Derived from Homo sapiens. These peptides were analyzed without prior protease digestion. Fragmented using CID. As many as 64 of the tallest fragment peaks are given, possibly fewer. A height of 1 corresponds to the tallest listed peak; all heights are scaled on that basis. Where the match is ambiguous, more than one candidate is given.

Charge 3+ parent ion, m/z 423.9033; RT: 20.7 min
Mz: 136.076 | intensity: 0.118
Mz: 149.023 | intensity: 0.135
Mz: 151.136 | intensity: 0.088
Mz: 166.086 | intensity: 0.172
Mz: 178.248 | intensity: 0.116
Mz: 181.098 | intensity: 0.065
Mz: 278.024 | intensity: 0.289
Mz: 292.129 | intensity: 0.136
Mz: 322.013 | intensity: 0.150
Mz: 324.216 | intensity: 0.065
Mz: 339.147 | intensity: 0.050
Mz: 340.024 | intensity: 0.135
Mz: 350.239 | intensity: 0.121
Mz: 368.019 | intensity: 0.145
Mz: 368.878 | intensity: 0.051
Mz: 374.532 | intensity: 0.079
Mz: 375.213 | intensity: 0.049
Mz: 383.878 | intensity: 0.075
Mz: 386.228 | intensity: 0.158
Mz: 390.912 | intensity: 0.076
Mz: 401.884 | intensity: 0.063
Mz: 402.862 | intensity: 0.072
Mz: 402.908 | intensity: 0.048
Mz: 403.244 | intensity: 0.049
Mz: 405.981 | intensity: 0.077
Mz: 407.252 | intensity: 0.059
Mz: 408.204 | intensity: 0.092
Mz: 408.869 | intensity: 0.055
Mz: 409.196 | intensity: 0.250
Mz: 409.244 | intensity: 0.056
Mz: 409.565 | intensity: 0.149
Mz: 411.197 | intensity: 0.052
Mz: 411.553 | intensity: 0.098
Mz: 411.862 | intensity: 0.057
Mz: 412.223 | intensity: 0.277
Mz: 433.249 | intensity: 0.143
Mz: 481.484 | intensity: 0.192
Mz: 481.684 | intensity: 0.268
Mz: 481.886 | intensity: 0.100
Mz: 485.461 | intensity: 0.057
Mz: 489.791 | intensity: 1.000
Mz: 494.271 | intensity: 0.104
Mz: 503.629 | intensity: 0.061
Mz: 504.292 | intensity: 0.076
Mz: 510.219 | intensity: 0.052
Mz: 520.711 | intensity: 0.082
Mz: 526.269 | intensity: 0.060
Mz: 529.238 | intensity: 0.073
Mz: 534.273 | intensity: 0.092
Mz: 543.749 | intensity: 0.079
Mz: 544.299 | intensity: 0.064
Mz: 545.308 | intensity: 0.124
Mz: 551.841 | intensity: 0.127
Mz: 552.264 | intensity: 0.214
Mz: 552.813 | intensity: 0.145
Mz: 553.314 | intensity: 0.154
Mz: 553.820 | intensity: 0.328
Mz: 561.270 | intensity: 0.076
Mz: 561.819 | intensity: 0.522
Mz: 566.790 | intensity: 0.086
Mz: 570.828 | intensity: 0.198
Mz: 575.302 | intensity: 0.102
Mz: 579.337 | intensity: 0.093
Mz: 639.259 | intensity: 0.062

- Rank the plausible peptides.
  1. YQIHRIRHF: 99%

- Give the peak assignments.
  489.791 → y7++
553.820 → y8++
166.086 → y1
553.314 → b8++ iso1
552.813 → b8++
433.249 → y6++
292.129 → b2
545.308 → y8-NH3++
136.076 → immonium Y
544.299 → b8-NH3++
407.252 → int. IHR

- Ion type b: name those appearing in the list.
  b2 and b8.

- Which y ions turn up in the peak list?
  y1, y6, y7 and y8.

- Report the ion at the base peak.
  At m/z 489.791 the ion is y7++, which denotes the last 7 residues (IHRIRHF), charge 2+.

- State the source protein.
  GTP-binding protein 4 (GTPBP4, Q9BZE4), residues 38 to 46.